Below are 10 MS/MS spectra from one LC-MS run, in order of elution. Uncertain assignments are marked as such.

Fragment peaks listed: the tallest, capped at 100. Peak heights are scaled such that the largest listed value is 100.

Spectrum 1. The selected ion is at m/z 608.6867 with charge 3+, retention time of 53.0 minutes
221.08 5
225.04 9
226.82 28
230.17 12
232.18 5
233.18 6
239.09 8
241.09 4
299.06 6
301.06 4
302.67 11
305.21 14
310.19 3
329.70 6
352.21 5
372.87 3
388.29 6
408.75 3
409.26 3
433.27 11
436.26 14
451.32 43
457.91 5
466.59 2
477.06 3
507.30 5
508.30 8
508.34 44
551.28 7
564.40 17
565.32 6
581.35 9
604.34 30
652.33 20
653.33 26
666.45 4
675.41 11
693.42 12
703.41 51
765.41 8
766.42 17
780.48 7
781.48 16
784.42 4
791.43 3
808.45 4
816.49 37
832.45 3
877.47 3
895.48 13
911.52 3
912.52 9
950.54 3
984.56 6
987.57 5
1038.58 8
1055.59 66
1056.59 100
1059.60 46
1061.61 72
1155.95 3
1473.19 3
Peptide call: [+304.2071]-QNGVLISN[+0.9840]GQGK[+304.2071]
Probability correct: 90%
PTMs: a TMTpro tag on the N-terminus, deamidation on N8 and a TMTpro tag on K12 | Calculated monoisotopic mass: 1823.0398 Da | Matched intensity: 32% | Residues whose order the peaks leave open: N2-G3, G9-Q10
Annotated peaks: 305.21 -> whole tag; 310.19 -> y3-NH3^2+; 433.27 -> b1; 451.32 -> y1; 508.34 -> y2; 604.34 -> b3; 675.41 -> y4-H2O; 693.42 -> y4; 703.41 -> b4; 791.43 -> y5-NH3; 808.45 -> y5; 816.49 -> b5; 877.47 -> y6-H2O; 895.48 -> y6; 912.52 -> prec^2+

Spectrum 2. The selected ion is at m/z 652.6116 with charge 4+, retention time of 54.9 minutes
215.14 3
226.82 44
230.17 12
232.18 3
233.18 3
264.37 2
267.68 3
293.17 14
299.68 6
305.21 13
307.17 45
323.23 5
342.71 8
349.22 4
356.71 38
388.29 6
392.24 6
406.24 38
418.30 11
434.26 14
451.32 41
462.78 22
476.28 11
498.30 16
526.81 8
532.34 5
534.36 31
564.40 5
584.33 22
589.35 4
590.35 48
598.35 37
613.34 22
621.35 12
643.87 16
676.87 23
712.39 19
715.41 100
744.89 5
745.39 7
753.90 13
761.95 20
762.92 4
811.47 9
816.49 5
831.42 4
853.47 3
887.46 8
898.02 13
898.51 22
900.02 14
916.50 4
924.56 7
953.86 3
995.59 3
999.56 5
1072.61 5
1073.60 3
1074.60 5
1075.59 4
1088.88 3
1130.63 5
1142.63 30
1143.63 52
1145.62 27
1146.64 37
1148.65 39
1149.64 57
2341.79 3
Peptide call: [+304.2071]-NGHVVIAGDGQATLGNTVM[+15.9949]K[+304.2071] as its M+1 isotope
Probability correct: 99%
PTMs: a TMTpro tag on the N-terminus, oxidation on M19 and a TMTpro tag on K20 | Calculated monoisotopic mass: 2605.4143 Da | Matched intensity: 43% | Residues whose order the peaks leave open: N1-G2, G10-Q11, T13-T17
Annotated peaks: 267.68 -> y2-CH4SO^2+; 299.68 -> y2^2+; 305.21 -> whole tag; 307.17 -> b3^2+; 349.22 -> y3^2+; 356.71 -> b4^2+; 406.24 -> b5^2+; 451.32 -> y1; 462.78 -> b6^2+; 476.28 -> b2; 498.30 -> b7^2+; 526.81 -> b8^2+; 534.36 -> y2-CH4SO; 584.33 -> b9^2+; 598.35 -> y2; 613.34 -> b3; 676.87 -> b11^2+; 712.39 -> b12^2+; 753.90 -> b13-H2O^2+; 811.47 -> b5; 924.56 -> b6; 995.59 -> b7; 1149.64 -> b9-H2O

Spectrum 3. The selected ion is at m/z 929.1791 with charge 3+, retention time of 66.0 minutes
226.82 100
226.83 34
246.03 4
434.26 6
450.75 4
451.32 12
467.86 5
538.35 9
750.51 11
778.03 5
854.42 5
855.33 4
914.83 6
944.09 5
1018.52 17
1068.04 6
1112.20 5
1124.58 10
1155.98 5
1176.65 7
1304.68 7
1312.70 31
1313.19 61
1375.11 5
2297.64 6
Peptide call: [+304.2071]-EK[+304.2071]GQMNTSAETIDVLSK[+304.2071] plus a sodium ion in place of a proton (+21.982 Da), site not determined
Probability correct: 40%
Annotated peaks: 434.26 -> b1; 451.32 -> y1; 538.35 -> y2; 750.51 -> y4; 1018.52 -> b13^2+; 1068.04 -> b14^2+; 1124.58 -> b15^2+; 1176.65 -> y16^2+

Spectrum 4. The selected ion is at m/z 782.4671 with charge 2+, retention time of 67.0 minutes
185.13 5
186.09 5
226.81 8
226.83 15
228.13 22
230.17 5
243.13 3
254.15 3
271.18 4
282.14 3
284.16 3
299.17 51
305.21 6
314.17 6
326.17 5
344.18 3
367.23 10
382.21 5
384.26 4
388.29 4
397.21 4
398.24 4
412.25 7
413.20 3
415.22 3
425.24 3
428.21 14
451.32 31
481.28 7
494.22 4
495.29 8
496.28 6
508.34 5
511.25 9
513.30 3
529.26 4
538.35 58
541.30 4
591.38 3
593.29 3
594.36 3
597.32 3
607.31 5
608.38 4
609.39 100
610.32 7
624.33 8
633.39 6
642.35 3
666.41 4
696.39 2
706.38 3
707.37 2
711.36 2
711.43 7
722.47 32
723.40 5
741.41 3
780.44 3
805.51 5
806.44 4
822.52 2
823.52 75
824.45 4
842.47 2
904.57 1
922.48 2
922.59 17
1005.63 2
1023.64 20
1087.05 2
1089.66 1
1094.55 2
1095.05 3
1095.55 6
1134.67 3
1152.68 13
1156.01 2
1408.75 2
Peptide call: INALETVTIASK[+304.2071]
Probability correct: 99%
PTMs: a TMTpro tag on K12 | Calculated monoisotopic mass: 1562.9204 Da | Matched intensity: 75% | Residues whose order the peaks leave open: I1-N2
Annotated peaks: 185.13 -> internal AL; 186.09 -> internal NA; 228.13 -> b2; 243.13 -> internal LE; 271.18 -> a3; 282.14 -> b3-NH3; 299.17 -> b3; 305.21 -> whole tag; 314.17 -> internal ALE; 326.17 -> internal LET-H2O; 344.18 -> internal LET; 384.26 -> a4; 412.25 -> b4; 415.22 -> internal ALET; 428.21 -> internal NALE; 451.32 -> y1; 513.30 -> a5; 538.35 -> y2; 541.30 -> b5; 591.38 -> y3-H2O; 609.39 -> y3; 624.33 -> b6-H2O; 633.39 -> y9^2+; 642.35 -> b6; 722.47 -> y4; 723.40 -> b7-H2O; 741.41 -> b7; 805.51 -> y5-H2O; 823.52 -> y5; 824.45 -> b8-H2O; 842.47 -> b8; 904.57 -> y6-H2O; 922.59 -> y6; 1005.63 -> y7-H2O; 1023.64 -> y7; 1134.67 -> y8-H2O; 1152.68 -> y8

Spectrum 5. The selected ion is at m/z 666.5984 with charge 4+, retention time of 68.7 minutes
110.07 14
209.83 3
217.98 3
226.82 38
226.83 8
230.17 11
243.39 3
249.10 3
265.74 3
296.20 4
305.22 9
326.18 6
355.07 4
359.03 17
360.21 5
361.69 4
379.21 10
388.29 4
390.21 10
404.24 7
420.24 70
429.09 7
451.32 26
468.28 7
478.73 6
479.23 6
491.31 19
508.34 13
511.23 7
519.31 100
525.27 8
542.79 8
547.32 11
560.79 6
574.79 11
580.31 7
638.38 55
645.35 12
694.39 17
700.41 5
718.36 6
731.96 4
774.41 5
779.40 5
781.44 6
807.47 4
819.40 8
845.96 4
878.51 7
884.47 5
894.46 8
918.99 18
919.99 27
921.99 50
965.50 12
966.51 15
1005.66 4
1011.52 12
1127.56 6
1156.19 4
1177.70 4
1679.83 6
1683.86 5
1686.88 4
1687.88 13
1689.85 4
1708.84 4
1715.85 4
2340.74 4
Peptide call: [+304.2071]-M[+15.9949]QAAGAQAYLVNTGWN[+0.9840]GTGK[+304.2071]
Probability correct: 70%
Annotated peaks: 305.22 -> whole tag; 451.32 -> y1; 491.31 -> y2-NH3; 508.34 -> y2; 580.31 -> b2; 779.40 -> b5; 781.44 -> y5; 1679.83 -> b14-NH3

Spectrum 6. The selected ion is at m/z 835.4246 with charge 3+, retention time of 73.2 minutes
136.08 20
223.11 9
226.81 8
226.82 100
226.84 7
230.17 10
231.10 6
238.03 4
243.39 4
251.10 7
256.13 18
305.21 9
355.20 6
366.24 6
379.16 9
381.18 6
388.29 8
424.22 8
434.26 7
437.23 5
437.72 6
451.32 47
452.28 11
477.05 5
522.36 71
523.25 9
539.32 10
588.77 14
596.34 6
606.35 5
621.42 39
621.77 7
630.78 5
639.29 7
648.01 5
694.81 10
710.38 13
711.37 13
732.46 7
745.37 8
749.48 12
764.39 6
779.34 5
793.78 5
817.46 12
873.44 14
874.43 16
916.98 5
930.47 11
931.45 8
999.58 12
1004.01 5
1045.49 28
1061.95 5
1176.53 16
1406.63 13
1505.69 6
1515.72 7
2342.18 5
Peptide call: [+304.2071]-FSGN[+0.9840]YGNMTEVSYQVAK[+304.2071]
Probability correct: 50%
Close rivals: [+304.2071]-FSGNYGN[+0.9840]MTEVSYQVAK[+304.2071] - 45%
Too few site-determining ions to place the modification firmly.
Annotated peaks for the first candidate: 136.08 -> immonium Y; 223.11 -> internal SY-CO; 231.10 -> internal TE; 251.10 -> internal SY; 305.21 -> whole tag; 379.16 -> internal SYQ; 451.32 -> y1; 452.28 -> b1; 522.36 -> y2; 539.32 -> b2; 596.34 -> b3; 621.42 -> y3; 711.37 -> b4; 732.46 -> y4-NH3; 749.48 -> y4; 874.43 -> b5; 931.45 -> b6; 999.58 -> y6; 1045.49 -> b7; 1176.53 -> b8; 1406.63 -> b10; 1505.69 -> b11

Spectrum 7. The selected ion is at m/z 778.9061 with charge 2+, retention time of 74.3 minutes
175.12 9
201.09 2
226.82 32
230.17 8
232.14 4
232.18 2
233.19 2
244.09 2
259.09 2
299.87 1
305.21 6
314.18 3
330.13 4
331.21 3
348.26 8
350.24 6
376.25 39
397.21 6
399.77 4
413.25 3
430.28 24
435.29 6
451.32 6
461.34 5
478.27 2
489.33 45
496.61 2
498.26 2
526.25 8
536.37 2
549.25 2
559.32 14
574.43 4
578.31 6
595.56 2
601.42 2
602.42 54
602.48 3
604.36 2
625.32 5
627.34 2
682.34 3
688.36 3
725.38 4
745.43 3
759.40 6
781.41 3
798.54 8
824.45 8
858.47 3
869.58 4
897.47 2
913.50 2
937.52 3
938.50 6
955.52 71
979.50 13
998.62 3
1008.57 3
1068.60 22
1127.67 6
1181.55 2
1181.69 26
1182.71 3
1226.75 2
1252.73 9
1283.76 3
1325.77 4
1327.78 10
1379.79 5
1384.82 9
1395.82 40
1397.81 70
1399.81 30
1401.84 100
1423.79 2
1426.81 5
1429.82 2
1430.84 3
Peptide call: [+304.2071]-ASDFVLAMGQ[+0.9840]GR
Probability correct: 70%
Annotated peaks: 175.12 -> y1; 232.14 -> y2; 305.21 -> whole tag; 348.26 -> a1; 376.25 -> b1; 435.29 -> a2; 549.25 -> y5; 578.31 -> b3; 725.38 -> b4; 824.45 -> b5; 937.52 -> b6; 979.50 -> y9; 1008.57 -> b7; 1181.55 -> y11

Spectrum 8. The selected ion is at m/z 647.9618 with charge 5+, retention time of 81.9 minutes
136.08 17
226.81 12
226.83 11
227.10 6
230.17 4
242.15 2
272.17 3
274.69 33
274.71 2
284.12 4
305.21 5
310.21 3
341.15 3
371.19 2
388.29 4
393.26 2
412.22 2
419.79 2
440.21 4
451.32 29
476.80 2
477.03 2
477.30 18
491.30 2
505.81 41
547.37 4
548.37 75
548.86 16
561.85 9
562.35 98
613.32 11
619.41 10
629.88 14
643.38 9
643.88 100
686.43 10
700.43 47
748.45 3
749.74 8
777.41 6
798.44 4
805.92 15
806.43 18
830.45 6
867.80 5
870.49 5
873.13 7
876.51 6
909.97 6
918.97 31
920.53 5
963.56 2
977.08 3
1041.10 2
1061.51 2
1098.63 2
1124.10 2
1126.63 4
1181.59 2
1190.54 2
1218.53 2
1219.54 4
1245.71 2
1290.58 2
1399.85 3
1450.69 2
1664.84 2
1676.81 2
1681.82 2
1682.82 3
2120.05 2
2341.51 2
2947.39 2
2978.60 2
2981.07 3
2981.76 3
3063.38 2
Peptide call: [+304.2071]-TK[+304.2071]DGIYLPEGGVIQEIGAEAPK[+304.2071] with a potassium ion in place of a proton (+37.956 Da); the site is not settled
Probability correct: 90%
Annotated peaks: 136.08 -> immonium Y; 227.10 -> internal PE; 242.15 -> internal IQ; 274.69 -> y2^2+; 284.12 -> internal PEG; 305.21 -> whole tag; 310.21 -> y3^2+; 341.15 -> internal PEGG; 371.19 -> internal IGAE; 419.79 -> b2^2+; 440.21 -> internal PEGGV; 451.32 -> y1; 477.30 -> b3^2+; 505.81 -> b4^2+; 548.37 -> y2; 562.35 -> b5^2+; 619.41 -> y3; 643.88 -> b6^2+; 700.43 -> b7^2+; 748.45 -> y4; 777.41 -> y12^2+; 805.92 -> y13^2+; 806.43 -> y13^2+ M+1; 870.49 -> b11^2+; 876.51 -> y6; 909.97 -> y15-H2O^2+; 918.97 -> y15^2+; 1124.10 -> b15^2+; 1399.85 -> b7

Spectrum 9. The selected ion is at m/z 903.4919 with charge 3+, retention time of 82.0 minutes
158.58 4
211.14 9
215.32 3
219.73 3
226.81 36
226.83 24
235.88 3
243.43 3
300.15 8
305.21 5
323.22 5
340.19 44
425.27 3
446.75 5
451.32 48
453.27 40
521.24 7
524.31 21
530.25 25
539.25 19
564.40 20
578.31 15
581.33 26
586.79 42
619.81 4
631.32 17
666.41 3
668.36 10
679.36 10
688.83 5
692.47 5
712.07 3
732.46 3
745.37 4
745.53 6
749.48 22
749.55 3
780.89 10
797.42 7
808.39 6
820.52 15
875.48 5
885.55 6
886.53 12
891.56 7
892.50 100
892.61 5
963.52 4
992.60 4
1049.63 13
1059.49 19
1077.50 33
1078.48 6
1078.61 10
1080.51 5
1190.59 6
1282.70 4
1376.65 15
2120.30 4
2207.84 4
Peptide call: [+304.2071]-SGETED[-18.0106]ATIADLAVGTAAGQIK[+304.2071]
Probability correct: 45%
Close rivals: [+304.2071]-SGETEDAT[-18.0106]IADLAVGTAAGQIK[+304.2071] - 40%
Too few site-determining ions to place the modification firmly.
Annotated peaks for the first candidate: 300.15 -> internal IAD; 305.21 -> whole tag; 451.32 -> y1; 564.40 -> y2; 578.31 -> b3; 679.36 -> b4; 692.47 -> y3; 732.46 -> y4-NH3; 749.48 -> y4; 808.39 -> b5; 820.52 -> y5; 891.56 -> y6; 992.60 -> y7; 1049.63 -> y8; 1059.49 -> b8-H2O; 1077.50 -> b8; 1190.59 -> b9; 1376.65 -> b11

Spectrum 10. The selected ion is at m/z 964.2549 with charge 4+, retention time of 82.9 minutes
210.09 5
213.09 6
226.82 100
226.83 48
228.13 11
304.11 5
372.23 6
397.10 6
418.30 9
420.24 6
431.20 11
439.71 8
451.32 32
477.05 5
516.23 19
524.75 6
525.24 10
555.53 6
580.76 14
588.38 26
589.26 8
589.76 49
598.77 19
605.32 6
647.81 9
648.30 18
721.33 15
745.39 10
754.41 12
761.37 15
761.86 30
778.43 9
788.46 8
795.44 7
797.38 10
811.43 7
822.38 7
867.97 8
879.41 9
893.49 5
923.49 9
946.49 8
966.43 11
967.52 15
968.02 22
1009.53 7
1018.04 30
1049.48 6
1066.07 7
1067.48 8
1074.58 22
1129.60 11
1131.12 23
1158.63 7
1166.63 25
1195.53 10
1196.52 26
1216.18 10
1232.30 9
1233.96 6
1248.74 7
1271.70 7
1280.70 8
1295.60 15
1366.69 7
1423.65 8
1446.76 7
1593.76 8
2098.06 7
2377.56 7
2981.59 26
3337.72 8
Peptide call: [+304.2071]-DAN[+0.9840]DTGSTEVQVALLTAQINHLQGHFAEHK[+304.2071]
Probability correct: 65%
Annotated peaks: 420.24 -> b1; 451.32 -> y1; 588.38 -> y2; 721.33 -> b4; 754.41 -> y10^2+; 788.46 -> y4; 811.43 -> y11^2+; 822.38 -> b5; 867.97 -> y12^2+; 879.41 -> b6; 923.49 -> y13-NH3^2+; 966.43 -> b7; 967.52 -> y14^2+; 968.02 -> y14^2+ M+1; 1009.53 -> y15-NH3^2+; 1018.04 -> y15^2+; 1049.48 -> b8-H2O; 1066.07 -> y16-NH3^2+; 1067.48 -> b8; 1074.58 -> y16^2+; 1129.60 -> y7; 1131.12 -> y17^2+; 1166.63 -> y18^2+; 1196.52 -> b9; 1216.18 -> y19^2+; 1271.70 -> y20-NH3^2+; 1295.60 -> b10; 1423.65 -> b11; 1593.76 -> b13

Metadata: Proteins were digested with trypsin. Measurements were performed with Orbitrap Fusion Lumos as the instrument.